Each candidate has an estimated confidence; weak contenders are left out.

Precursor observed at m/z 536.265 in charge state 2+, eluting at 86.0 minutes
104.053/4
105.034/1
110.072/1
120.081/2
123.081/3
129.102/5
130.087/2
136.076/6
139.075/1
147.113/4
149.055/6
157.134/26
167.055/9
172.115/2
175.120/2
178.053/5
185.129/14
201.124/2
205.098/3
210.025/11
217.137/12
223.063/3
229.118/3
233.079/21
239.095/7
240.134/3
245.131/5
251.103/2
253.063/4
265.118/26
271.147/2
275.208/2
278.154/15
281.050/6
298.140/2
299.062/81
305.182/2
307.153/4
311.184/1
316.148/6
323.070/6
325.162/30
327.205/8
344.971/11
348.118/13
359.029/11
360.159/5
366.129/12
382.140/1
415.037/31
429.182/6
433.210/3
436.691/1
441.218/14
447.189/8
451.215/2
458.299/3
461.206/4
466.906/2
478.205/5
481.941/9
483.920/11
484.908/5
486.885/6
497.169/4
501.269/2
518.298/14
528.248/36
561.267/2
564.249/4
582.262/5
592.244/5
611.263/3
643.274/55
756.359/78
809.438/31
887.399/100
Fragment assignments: y1+ at 147.11 | y2+ at 278.15 | y3+ at 441.22 | y4+ at 528.25 | y5+ at 643.27 | y6+ at 756.36 | y7+ at 887.40 | b2+ at 185.13 | y1-H2O+ at 129.10 | y1-NH3+ at 130.09 | a2+ at 157.13 | int(ID-CO) at 201.12 | int(LM-CO) at 217.14 | int(ID) at 229.12 | int(LM) at 245.13 | int(SY) at 251.10 | int(IDS-H2O) at 298.14 | int(IDS) at 316.15 | int(DSY-H2O) at 348.12 | int(MID) at 360.16 | int(DSY) at 366.13 | int(SYM) at 382.14 | int(MIDS) at 447.19 | int(DSYM) at 497.17 | M immonium at 104.05 | Y immonium at 136.08
Putative IDs:
1) ALMIDSYMK (confident)
Elemental formula: C47H78N10O14S2
Theoretical neutral mass: 1070.5140 Da
Intensity explained: 50%
Bonds covered: 7 of 8
Protein match: Glycoside hydrolase (CHLRE_03g171050v5, A0A2K3DX29)
Residues: 371-379
Species: Chlamydomonas reinhardtii
Observed mass: 1070.515 Da

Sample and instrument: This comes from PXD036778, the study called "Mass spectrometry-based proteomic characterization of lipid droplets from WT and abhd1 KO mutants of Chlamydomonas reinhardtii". Derived from Chlamydomonas reinhardtii. Lipid droplets isolated by sucrose gradient flotation from French-press lysed N-starved cells, detergent and salt washed, trypsin digested, nanoLC-MS/MS on Q Exactive HF, label-free. Conditions of this sample: material: isolated lipid droplets; treatment: nitrogen starvation; genotype: wild type. Digest: trypsin. Instrument: Q Exactive HF.